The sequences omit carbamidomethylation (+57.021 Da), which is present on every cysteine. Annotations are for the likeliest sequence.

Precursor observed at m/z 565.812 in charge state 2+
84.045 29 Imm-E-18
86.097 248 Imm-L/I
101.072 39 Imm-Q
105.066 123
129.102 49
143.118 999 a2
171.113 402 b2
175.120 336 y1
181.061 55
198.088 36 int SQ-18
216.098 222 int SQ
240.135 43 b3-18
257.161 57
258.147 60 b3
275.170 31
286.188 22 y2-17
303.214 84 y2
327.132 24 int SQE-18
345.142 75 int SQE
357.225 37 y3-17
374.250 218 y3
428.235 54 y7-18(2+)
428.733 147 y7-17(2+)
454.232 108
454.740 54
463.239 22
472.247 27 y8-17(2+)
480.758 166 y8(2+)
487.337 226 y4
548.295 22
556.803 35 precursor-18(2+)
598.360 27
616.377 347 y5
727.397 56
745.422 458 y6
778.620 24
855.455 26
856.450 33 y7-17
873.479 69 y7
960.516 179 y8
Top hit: GLSQEELAKR
How sure: 0.99
Monoisotopic mass: 1129.6091 Da; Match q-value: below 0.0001; Precursor neutral mass: 1129.609 Da; Order taken from the database: G1-L2

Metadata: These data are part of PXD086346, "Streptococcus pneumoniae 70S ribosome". The analysed material came from Streptococcus pneumoniae TIGR4. Cleaved with trypsin. Acquired on Q Exactive HF.